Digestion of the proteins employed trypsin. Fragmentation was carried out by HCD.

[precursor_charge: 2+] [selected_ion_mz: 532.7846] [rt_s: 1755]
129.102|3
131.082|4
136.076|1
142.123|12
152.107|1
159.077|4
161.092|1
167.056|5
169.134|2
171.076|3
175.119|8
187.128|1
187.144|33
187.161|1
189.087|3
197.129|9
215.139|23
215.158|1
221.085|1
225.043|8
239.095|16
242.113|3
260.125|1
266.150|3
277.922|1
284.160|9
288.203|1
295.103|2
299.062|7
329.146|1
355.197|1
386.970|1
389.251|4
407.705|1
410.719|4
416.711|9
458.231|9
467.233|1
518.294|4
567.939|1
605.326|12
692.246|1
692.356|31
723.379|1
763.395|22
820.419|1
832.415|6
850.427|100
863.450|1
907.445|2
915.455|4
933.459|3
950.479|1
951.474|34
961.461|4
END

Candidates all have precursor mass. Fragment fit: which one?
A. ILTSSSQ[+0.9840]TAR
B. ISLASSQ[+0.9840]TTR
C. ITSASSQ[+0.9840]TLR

Candidate C: ITSASSQ[+0.9840]TLR.

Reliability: 99%
Peak assignments: 175.119 = y1, 288.203 = y2, 389.251 = y3, 518.294 = y4, 605.326 = y5, 692.356 = y6, 763.395 = y7, 850.427 = y8, 951.474 = y9, 215.139 = b2, 832.415 = y8-H2O, 416.711 = y8-H2O²⁺, 933.459 = y9-H2O, 467.233 = y9-H2O²⁺, 197.129 = b2-H2O, 284.160 = b3-H2O, 355.197 = b4-H2O, 187.144 = a2, 131.082 = int SA-CO, 159.077 = int SA, 161.092 = int TS-CO, 171.076 = int TS-H2O, 189.087 = int TS, 242.113 = int TSA-H2O, 260.125 = int TSA